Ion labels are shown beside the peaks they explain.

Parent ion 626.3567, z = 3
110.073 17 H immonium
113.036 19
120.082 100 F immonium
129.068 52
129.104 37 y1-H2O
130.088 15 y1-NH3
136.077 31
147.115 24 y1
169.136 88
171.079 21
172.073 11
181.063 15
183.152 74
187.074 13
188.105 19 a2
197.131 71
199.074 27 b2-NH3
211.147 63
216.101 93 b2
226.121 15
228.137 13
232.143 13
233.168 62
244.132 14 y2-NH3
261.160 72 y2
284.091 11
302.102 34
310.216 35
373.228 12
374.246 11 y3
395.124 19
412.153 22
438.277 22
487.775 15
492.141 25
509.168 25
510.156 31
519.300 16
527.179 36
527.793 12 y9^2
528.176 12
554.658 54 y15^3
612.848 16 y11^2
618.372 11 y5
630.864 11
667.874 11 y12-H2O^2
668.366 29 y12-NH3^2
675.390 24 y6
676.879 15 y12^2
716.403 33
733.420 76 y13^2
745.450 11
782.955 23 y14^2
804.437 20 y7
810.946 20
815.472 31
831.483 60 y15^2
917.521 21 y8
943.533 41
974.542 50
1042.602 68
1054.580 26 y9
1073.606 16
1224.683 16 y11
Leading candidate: TNPVIQGIHLEGPFINK [99%]
Mods: none; Intensity explained: 42%; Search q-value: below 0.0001; Neutral mass: 1876.048 Da
Likely interfering peptide: PIVQVELLEGR, 2+, precursor 626.87. Ions: b2 211.147, y2 232.143, b3 310.216, b4 438.277, y6 716.403, y7 815.472, y8 943.533, y9 1042.602

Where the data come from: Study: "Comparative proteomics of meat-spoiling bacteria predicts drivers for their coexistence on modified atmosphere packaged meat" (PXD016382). The sample: material: bacterial cells; medium: meat simulation medium; time: exponential growth phase. Protein digestion was performed with trypsin. Mass spectrometer Q Exactive HF-X, fragmentation HCD.